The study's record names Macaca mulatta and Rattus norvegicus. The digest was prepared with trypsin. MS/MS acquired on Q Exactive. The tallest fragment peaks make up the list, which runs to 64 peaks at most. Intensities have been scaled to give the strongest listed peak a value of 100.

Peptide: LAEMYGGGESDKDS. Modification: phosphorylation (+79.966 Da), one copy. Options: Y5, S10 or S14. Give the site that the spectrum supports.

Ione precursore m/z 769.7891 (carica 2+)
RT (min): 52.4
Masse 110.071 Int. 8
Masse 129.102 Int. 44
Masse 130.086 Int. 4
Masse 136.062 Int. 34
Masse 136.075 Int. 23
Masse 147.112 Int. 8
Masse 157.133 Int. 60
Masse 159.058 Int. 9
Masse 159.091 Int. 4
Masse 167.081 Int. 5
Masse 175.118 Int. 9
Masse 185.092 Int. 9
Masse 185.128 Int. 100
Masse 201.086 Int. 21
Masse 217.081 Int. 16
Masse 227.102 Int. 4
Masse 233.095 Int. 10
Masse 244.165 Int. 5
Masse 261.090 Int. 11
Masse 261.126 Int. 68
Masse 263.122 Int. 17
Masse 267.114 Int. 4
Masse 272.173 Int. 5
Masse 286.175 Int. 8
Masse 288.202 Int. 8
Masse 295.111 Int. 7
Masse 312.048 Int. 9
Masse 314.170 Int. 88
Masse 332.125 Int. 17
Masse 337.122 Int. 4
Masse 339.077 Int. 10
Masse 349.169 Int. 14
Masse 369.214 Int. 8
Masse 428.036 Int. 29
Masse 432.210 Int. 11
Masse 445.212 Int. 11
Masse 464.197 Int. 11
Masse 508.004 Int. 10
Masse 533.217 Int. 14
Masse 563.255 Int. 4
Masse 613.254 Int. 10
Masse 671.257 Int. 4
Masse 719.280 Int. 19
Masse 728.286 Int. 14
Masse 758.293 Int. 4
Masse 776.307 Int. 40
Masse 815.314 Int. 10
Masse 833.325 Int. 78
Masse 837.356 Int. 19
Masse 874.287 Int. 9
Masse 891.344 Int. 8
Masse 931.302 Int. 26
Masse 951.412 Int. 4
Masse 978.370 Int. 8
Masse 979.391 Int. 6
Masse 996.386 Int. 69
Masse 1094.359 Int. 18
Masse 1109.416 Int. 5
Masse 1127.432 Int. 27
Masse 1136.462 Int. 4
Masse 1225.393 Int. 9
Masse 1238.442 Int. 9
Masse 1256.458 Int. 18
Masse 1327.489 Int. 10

y(3) at 349.169 and y(4) at 464.197 can be explained by S10 but not by S14. For y(8) at 874.287 and y(9) at 931.302, S10 gives a match and placement on Y5 gives none. LAEMYGGGES(+79.97)DKDS, modified at S10.

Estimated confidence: very high
Fragment annotation:
y(3) 349.169
y(4) 464.197
y(8) 874.287
y(9) 931.302
y(10) 1094.359
y(11) 1225.393
b(2) 185.128
b(3) 314.170
b(4) 445.212
y(5)-H3PO4 533.217
y(7)-H3PO4 719.280
y(8)-H3PO4 776.307
y(9)-H3PO4 833.325
y(10)-H3PO4 996.386
y(11)-H3PO4 1127.432
y(12)-H3PO4 1256.458
y(13)-H3PO4 1327.489
a(2) 157.133
a(3) 286.175
int. AE 201.086
int. EM-CO 233.095
int. EM 261.090
int. MY-CO 267.114
int. MY 295.111
int. AEM 332.125
Y immonium 136.075